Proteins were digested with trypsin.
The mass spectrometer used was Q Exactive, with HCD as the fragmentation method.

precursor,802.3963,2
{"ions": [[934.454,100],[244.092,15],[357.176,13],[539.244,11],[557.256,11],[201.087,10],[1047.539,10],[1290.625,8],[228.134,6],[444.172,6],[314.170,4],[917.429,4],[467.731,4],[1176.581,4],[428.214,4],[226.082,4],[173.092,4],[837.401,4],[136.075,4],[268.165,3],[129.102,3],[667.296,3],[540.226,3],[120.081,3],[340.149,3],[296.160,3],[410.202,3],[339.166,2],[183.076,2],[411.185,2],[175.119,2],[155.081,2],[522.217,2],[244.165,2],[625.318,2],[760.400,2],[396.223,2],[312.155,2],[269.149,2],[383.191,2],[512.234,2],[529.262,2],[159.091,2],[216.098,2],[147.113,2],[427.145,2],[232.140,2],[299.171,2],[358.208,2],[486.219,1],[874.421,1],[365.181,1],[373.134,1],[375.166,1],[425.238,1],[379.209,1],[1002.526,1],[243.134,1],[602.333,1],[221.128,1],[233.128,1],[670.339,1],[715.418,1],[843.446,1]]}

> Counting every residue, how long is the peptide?
The peptide is 14 residues long.

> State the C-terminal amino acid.
The residue is arginine (R).

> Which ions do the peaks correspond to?
  120.081 Imm-F
  155.081 int(PG)
  173.092 a2
  175.119 y1
  183.076 b2-H2O
  201.087 b2
  216.098 int(NE-CO)
  226.082 int(NE-H2O)
  228.134 int(IN)
  232.140 y2
  243.134 int(EI)
  244.092 int(NE)
  268.165 int(IPG)
  296.160 b3-H2O
  299.171 int(AIN)
  314.170 b3
  339.166 int(INE-H2O)
  357.176 int(INE)
  379.209 y3
  396.223 int(PGLQ)
  410.202 b4-H2O
  411.185 b4-NH3
  428.214 b4
  467.731 y8²⁺
  522.217 y4-NH3
  529.262 a5
  539.244 y4
  540.226 b5-NH3
  557.256 b5
  667.296 y5
  670.339 b6
  837.401 y7
  917.429 y8-NH3
  934.454 y8
  1047.539 y9
  1176.581 y10
  1290.625 y11

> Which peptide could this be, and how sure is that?
#1 EAINEIPGLQC(cam)FGR (0.99)

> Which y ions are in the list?
y1, y2, y3, y4, y5, y7, y8, y9, y10 and y11.

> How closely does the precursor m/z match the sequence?
Expected m/z 802.3985; deviation -2.7 ppm.

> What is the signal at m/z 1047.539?
The ion observed at m/z 1047.539 is y9. It represents the last 9 residues (IPGLQCFGR), charge 1+.